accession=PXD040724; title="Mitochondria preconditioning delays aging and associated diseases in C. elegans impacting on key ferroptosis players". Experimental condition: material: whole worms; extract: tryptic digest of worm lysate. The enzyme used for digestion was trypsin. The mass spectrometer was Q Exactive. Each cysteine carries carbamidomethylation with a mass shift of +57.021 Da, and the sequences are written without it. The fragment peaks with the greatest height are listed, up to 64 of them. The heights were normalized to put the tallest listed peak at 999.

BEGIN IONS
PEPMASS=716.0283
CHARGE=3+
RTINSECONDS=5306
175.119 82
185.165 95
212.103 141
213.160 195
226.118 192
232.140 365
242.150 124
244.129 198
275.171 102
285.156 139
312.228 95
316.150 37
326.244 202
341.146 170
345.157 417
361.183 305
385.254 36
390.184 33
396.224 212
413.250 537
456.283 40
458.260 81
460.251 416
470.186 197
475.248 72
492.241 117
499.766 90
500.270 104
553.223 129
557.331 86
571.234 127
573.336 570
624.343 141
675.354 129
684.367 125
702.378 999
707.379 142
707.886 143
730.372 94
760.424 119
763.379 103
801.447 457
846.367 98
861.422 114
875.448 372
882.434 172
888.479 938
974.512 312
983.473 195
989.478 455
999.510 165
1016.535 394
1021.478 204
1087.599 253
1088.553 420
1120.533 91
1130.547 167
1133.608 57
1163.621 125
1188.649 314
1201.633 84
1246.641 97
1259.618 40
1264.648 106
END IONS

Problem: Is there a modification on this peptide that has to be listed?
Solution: No, nothing to report.

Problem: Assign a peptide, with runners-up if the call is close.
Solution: KQGVPNEETFQSVELVEGR, probability 0.99

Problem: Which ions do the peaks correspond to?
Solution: y1 175.119; internal LV-CO 185.165; internal PN 212.103; internal LV 213.160; y2 232.140; internal QGV 285.156; internal SVE 316.150; internal PNE 341.146; y3 361.183; a4 385.254; b4-NH3 396.224; b4 413.250; y4 460.251; internal PNEE 470.186; b9 2+ 492.241; y9-H2O 2+ 499.766; y9-H2O 2+ iso1 500.270; internal PNEET 571.234; y5 573.336; b6 624.343; y6-H2O 684.367; y6 702.378; y7 801.447; b8 882.434; y8 888.479; b9 983.473; y9-NH3 999.510; y9 1016.535; b10 1130.547; y11-H2O 1246.641; y11 1264.648

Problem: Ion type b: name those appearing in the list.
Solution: b4, b6, b8, b9 and b10.